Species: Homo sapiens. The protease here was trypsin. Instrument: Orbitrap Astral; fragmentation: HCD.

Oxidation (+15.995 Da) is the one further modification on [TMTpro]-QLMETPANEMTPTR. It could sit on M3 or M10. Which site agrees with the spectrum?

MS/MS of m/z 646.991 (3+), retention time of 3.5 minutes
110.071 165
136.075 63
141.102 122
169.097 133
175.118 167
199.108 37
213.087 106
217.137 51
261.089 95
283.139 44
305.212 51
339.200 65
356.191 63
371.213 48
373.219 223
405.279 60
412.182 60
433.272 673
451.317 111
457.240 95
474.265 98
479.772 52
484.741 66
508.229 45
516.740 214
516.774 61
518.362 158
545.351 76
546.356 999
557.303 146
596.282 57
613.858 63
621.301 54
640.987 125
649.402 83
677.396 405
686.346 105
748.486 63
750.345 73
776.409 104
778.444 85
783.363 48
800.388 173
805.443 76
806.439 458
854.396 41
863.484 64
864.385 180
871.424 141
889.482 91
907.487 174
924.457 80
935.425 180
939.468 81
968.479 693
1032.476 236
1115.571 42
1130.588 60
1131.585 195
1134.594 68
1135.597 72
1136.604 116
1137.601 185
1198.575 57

The modification resides on M10; written in full, [TMTpro]-QLMETPANEM[Oxidation]TPTR. It is M10, and not M3, that fits b3 at 677.396, b4 at 806.439 and y9 at 1032.476.

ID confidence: 99%
Explained peaks: 175.118 (y1) | 373.219 (y3) | 474.265 (y4) | 621.301 (y5) | 750.345 (y6) | 864.385 (y7) | 935.425 (y8) | 1032.476 (y9) | 516.740 (y9^2) | 433.272 (b1) | 546.356 (b2) | 677.396 (b3) | 806.439 (b4) | 907.487 (b5) | 356.191 (y3-NH3) | 457.240 (y4-NH3) | 557.303 (y5-CH4SO) | 686.346 (y6-CH4SO) | 800.388 (y7-CH4SO) | 871.424 (y8-CH4SO) | 968.479 (y9-CH4SO) | 484.741 (y9-CH4SO^2) | 508.229 (y9-NH3^2) | 1198.575 (y11-CH4SO) | 889.482 (b5-H2O) | 405.279 (a1) | 518.362 (a2) | 649.402 (a3) | 778.444 (a4) | 640.987 (parent-H2O^3) | 141.102 (internal PA-CO) | 169.097 (internal PA) | 199.108 (internal TP) | 261.089 (internal ME) | 283.139 (internal PAN) | 412.182 (internal PANE) | 305.212 (intact tag)